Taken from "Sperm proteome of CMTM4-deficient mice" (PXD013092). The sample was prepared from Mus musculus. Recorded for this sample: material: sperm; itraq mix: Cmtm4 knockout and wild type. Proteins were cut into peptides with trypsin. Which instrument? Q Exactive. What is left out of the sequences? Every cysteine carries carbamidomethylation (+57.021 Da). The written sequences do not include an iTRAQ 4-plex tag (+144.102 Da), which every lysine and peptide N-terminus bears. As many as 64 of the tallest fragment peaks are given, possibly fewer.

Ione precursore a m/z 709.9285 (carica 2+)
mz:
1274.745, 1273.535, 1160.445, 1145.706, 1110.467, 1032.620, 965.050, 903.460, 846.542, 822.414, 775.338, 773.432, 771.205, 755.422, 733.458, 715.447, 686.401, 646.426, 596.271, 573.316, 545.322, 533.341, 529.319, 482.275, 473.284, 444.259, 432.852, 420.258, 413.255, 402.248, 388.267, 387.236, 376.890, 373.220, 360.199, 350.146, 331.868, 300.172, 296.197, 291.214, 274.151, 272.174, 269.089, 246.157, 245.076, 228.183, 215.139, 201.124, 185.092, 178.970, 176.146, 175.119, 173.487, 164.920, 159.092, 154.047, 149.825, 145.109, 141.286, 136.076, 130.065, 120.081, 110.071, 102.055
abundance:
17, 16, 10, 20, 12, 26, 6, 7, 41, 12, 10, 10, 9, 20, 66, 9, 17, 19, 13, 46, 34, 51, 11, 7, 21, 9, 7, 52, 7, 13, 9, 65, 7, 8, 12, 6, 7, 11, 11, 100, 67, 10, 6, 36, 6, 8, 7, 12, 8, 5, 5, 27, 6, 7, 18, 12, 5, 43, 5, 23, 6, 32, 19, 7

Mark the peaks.
imm E 102.055
intact tag 145.109
imm W 159.092
internal LS 201.124
a1 246.157
internal LW-CO 272.174
b1 274.151
y1 291.214
internal LW 300.172
b2 387.236
y2-H2O 402.248
internal LWL 413.255
y2 420.258
y3 533.341
a3 545.322
b3 573.316
y4 646.426
b4 686.401
y5-H2O 715.447
y5 733.458
b5-H2O 755.422
b5 773.432
y6 846.542
y7 1032.620
y8 1145.706

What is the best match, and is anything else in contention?
1) ELWLSLIEK (99%)

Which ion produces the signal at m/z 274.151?
That peak, m/z 274.151, is b1: the first residue (E), charge 1+.